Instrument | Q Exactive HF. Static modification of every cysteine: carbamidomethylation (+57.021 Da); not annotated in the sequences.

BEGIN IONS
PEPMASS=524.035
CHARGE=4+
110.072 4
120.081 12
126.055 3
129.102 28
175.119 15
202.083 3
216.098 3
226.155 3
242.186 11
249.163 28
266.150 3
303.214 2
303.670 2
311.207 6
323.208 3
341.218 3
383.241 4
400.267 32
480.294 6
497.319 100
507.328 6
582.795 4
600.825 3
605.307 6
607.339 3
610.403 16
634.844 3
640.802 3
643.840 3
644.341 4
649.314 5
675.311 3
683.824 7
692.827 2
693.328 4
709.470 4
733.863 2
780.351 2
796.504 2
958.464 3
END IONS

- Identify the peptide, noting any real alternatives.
  KIS[Phospho]PVKFSNTDSVLPPKR (very high, 99%)

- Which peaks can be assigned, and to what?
    120.081 immonium F
  175.119 y1
  202.083 int SN
  216.098 int NT
  226.155 int PK
  242.186 b2
  249.163 y4(2+)
  303.214 y2
  311.207 b3-H3PO4
  323.208 int PPK
  383.241 y3-NH3
  400.267 y3
  480.294 y4-NH3
  497.319 y4
  507.328 b5-H3PO4
  582.795 b10-H2O(2+)
  605.307 b5
  610.403 y5
  640.802 b11-NH3(2+)
  643.840 b12-H3PO4(2+)
  644.341 b12-H3PO4(2+) isotope
  649.314 b11(2+)
  683.824 b12-H2O(2+)
  692.827 b12(2+)
  693.328 b12(2+) isotope
  709.470 y6
  796.504 y7